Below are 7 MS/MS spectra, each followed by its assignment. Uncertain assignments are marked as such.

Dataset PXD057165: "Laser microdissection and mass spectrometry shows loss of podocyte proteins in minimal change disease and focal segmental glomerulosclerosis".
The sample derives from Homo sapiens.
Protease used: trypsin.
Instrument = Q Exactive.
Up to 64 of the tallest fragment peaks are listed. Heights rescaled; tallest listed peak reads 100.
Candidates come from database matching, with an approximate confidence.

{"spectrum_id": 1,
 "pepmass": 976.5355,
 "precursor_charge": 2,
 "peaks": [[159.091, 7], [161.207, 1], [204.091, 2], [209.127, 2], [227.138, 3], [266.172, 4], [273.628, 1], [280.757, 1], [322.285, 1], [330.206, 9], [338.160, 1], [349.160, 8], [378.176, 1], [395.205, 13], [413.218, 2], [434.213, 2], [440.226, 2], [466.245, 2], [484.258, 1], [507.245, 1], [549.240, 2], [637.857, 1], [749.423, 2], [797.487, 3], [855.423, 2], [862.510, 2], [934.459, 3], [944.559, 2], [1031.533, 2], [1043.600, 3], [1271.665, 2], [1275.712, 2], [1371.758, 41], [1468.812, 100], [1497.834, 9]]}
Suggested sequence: [Delta:H(2)C(2)]-VTWAPPPSIDLTNFLVR
Conf.: 35%
Peak labels: imm. W 159.091, b2-H2O 209.127, b2 227.138, b3-H2O 395.205, b3 413.218, b4-H2O 466.245, b4 484.258, y11++ 637.857, y6 749.423, y7 862.510, y12 1371.758, y13 1468.812

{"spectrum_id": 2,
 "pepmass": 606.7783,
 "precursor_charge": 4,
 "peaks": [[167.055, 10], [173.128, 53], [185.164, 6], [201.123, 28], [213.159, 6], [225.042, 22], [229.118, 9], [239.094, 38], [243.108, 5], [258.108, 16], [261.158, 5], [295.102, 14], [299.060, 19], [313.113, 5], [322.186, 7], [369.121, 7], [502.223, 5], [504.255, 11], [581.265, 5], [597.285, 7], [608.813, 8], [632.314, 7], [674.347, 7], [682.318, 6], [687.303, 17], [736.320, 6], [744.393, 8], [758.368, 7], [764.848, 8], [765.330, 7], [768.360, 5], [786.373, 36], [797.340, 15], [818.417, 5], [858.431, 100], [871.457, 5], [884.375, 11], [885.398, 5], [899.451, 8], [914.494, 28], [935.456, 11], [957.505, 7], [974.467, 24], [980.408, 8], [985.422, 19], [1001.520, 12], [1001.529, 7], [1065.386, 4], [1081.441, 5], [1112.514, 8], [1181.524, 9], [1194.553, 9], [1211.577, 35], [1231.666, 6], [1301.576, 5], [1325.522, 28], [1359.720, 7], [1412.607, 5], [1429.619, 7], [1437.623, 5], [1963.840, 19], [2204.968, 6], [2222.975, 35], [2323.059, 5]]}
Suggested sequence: TVETRDGQVIN[Deamidated]ETSQHHDDLE
Conf.: 45%
Peak labels: a2 173.128, b2 201.123, y6 765.330, y8 980.408, y9 1081.441, y11 1325.522, y20 2323.059

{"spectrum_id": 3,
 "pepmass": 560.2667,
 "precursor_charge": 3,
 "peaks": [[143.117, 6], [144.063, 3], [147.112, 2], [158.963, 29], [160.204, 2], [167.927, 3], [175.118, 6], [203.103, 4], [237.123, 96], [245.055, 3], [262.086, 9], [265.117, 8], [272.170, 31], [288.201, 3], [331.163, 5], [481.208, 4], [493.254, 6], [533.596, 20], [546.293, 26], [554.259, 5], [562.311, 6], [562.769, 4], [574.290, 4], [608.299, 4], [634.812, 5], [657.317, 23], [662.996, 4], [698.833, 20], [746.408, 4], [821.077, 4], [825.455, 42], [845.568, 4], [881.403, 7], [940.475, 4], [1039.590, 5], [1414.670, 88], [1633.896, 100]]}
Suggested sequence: TYTC[Carbamidomethyl]NVDHK[Methyl]PSNTK
Conf.: 35%
Peak labels: y1 147.112, a2 237.123, TC[Carbamidomethyl] internal 262.086, b2 265.117, parent-H2O+++ 554.259, y11++ 657.317, y12-H2O++ 698.833, y7 825.455, y8 940.475, y12 1414.670

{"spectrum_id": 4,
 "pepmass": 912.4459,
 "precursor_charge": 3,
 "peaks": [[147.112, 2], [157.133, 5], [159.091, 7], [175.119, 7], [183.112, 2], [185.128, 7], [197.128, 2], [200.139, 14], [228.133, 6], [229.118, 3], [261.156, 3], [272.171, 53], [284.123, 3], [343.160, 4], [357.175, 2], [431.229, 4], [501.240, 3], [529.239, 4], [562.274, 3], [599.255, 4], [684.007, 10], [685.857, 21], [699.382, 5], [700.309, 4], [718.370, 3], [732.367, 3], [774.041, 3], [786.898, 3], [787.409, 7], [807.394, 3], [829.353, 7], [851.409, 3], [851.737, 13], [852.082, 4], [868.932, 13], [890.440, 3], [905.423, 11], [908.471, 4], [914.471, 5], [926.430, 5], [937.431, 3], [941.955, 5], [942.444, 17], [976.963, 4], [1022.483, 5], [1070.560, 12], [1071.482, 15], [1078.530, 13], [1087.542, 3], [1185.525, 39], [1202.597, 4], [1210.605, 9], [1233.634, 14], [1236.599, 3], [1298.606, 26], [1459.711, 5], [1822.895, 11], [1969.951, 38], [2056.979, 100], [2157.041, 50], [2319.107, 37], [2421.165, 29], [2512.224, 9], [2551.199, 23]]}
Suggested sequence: AIMTYVSSFYHAFSGAQK[Methyl]AETAANR
Conf.: 80%
Peak labels: a2 157.133, y1 175.119, b2 185.128, b5-H2O 562.274, y14++ 718.370, y7 732.367, y15++ 786.898, y22+++ 807.394, y17++ 941.955, y18-NH3++ 976.963, y20++ 1078.530, y18 1969.951, y19 2056.979, y21 2319.107, y23 2551.199

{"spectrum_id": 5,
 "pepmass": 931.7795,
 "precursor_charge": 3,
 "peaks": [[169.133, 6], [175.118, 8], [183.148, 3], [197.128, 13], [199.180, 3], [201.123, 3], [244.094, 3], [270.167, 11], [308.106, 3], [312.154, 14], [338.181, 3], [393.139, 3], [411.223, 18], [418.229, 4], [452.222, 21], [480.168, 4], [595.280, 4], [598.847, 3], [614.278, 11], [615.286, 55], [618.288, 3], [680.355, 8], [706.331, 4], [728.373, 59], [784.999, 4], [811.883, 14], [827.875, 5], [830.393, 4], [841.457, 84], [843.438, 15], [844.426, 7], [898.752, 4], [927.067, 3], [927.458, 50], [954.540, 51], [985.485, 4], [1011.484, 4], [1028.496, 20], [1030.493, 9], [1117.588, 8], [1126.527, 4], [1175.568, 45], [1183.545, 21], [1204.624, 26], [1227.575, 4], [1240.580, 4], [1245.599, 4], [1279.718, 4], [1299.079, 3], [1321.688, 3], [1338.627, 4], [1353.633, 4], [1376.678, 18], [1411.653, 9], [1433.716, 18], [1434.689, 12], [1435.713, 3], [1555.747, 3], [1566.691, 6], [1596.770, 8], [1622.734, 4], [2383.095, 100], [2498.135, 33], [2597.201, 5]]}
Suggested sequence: no confident match

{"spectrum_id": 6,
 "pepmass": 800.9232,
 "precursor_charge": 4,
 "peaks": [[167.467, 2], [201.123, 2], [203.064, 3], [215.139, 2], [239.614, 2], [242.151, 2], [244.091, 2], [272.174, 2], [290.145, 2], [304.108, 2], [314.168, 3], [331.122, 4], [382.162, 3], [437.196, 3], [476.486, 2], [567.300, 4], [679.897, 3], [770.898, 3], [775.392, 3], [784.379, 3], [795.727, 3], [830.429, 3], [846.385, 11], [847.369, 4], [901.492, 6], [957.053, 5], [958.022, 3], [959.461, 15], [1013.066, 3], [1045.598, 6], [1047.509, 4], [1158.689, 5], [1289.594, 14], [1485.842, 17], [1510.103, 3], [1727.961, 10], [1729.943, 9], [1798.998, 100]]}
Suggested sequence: KLEGDSTDLSDQIAELQAQIAELK[Methyl]MQLAK
Conf.: 30%
Could also be: KLEGDSTDLSDQIAELQAQIAE[Methyl]LKMQLAK - 5%
The site of the modification is ambiguous.
Peak labels, assuming the first: y2-NH3 201.123, DS internal 203.064, QI internal 242.151, DQ internal 244.091, IAE internal 314.168, SDQ internal 331.122, b8 846.385, b9 959.461, y9 1045.598, y10 1158.689, b12 1289.594, y13 1485.842, y15 1727.961, y16 1798.998

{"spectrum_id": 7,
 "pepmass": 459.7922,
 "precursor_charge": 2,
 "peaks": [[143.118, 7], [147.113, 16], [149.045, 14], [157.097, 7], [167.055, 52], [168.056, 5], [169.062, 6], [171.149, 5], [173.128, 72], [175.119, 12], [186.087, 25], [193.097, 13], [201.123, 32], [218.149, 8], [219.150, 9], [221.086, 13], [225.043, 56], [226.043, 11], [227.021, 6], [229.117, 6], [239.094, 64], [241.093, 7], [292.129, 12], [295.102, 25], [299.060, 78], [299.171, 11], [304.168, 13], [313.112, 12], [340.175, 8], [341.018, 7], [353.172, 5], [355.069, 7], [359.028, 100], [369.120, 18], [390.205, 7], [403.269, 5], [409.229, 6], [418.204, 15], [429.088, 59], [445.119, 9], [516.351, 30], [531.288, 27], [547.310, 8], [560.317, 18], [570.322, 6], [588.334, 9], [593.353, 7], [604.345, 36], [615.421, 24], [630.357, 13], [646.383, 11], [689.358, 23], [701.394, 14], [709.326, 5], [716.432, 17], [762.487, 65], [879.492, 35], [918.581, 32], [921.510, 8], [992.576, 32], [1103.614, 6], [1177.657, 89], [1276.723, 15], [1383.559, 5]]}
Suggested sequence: GVFVLNK[Methyl]K
Conf.: 40%
Peak labels: y1 147.113, b2 157.097, b3 304.168, y3 403.269, y4 516.351, y5 615.421, b6 630.357, y6 762.487, parent 918.581